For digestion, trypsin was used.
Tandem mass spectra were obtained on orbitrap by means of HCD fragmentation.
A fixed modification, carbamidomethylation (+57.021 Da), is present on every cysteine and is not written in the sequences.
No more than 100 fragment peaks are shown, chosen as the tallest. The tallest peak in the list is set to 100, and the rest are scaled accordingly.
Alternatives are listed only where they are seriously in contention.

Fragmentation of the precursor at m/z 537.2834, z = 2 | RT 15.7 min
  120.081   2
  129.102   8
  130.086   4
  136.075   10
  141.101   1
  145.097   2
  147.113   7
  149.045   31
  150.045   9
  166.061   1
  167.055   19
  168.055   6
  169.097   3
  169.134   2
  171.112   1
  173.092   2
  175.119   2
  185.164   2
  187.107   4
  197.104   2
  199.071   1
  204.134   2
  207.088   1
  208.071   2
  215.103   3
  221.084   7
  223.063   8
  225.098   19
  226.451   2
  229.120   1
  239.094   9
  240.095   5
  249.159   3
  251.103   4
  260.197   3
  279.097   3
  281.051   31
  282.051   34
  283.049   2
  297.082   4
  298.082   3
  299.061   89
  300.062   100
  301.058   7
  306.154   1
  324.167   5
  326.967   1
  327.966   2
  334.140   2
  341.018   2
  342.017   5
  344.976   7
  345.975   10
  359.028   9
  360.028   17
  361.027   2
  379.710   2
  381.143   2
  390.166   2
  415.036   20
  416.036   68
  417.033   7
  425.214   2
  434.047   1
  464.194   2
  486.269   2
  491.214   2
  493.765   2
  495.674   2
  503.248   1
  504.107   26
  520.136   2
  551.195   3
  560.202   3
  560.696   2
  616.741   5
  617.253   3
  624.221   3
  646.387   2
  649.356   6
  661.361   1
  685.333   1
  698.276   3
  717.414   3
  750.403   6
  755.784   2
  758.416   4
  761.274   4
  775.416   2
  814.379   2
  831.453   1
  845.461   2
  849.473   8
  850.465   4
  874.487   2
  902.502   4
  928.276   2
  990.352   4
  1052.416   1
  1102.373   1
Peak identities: {"y1": 147.113, "y2": 260.197, "y5": 649.356, "y6": 750.403, "y7": 849.473, "y8++": 493.765, "b2": 225.098, "b3": 324.167, "b4": 425.214, "b6": 685.333, "b7": 814.379, "y1-H2O": 129.102, "y1-NH3": 130.086, "y7-H2O": 831.453, "b2-H2O": 207.088, "b3-H2O": 306.154, "a2": 197.104, "imm(Y)": 136.075}
Likeliest peptide: SHVTPYELK, probable
Molecular formula: C49H76N12O15; Monoisotopic mass: 1072.5553 Da; Mass error: -2.9 ppm; Explained intensity: 12%; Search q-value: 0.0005; Precursor neutral mass: 1072.552 Da; Order not fixed by the main ion series: P5-Y6